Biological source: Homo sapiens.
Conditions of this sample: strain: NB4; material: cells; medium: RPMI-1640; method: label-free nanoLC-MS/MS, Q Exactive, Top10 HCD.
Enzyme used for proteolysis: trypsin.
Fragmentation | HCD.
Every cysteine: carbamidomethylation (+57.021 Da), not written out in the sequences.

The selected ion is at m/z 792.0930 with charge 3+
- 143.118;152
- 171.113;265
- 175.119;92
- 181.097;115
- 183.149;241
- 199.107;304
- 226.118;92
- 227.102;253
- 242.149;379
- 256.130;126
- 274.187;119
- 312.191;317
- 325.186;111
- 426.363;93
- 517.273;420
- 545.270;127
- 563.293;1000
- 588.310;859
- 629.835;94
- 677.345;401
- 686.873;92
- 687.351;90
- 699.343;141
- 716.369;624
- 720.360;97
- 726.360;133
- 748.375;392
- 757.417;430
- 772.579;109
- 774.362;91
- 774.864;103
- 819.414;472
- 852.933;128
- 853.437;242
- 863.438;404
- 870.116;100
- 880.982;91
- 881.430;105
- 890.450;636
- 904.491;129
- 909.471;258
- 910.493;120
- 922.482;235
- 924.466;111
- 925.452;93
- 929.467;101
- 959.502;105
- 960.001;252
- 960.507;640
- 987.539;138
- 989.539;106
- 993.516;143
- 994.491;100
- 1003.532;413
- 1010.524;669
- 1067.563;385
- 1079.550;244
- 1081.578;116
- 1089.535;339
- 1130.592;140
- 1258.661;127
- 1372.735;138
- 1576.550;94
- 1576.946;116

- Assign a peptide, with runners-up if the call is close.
    AGILTTLNARCSILAAANPAYGR (confidence 99%)

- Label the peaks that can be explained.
  y5 563.293; y19++ 1010.524; y9 890.450; y8 819.414; y10 1003.532; y6 677.345; y7 748.375; b3 242.149; y17++ 909.471; y18++ 960.001; y16++ M+1 853.437; y16++ 852.933; b12 1258.661; b12++ 629.835; y1 175.119

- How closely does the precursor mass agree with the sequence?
  Calc. m/z 792.0935, error -0.6 ppm.

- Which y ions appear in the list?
  y1, y5, y6, y7, y8, y9, y10, y16, y17, y18 and y19.